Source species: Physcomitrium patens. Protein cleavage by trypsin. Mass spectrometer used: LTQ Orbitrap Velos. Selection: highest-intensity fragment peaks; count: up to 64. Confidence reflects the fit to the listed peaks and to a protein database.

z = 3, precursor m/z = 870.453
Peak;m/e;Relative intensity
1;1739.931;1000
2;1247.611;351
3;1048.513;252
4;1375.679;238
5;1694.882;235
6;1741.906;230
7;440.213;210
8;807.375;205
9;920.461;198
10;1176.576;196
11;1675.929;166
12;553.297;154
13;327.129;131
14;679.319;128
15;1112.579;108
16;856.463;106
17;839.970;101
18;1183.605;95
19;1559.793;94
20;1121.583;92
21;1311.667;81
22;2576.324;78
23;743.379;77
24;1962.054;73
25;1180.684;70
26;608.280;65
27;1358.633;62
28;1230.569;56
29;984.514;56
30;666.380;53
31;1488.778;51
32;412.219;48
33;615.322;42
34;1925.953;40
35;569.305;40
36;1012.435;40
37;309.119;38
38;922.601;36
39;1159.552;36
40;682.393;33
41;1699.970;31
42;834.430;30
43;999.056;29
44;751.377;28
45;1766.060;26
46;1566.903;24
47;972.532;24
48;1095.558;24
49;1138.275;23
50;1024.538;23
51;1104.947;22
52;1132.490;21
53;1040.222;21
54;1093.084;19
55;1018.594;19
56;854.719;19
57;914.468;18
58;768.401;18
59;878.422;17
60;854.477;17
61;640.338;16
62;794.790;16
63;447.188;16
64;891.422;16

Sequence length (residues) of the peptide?
23 amino acid residues.

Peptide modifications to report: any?
Yes, it is modified: cyclisation to pyroglutamate on the N-terminus and oxidation on M20.

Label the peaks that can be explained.
m/z 608.28: y_5
m/z 679.32: y_6
m/z 807.38: y_7
m/z 920.46: y_8
m/z 1048.51: y_9
m/z 1176.58: y_10
m/z 1247.61: y_11
m/z 1375.68: y_12
m/z 1559.79: y_14
m/z 327.13: b_3
m/z 440.21: b_4
m/z 553.30: b_5
m/z 666.38: b_6
m/z 1121.58: b_10
m/z 615.32: y_6-CH4SO
m/z 743.38: y_7-CH4SO
m/z 856.46: y_8-CH4SO
m/z 984.51: y_9-CH4SO
m/z 1112.58: y_10-CH4SO
m/z 1159.55: y_10-NH3
m/z 1311.67: y_12-CH4SO
m/z 1358.63: y_12-NH3
m/z 1925.95: y_17-H2O
m/z 309.12: b_3-H2O
m/z 412.22: a_4

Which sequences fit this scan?
* (pyro)-QSQLLLQQQALQAQQLQATM(ox)ANR	confident

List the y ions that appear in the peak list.
y5, y6, y7, y8, y9, y10, y11, y12 and y14.

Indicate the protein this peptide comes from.
EF-hand domain-containing protein (LOC112289683, A0A7I4F1A9), residues 348 to 370.

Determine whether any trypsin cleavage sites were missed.
Zero.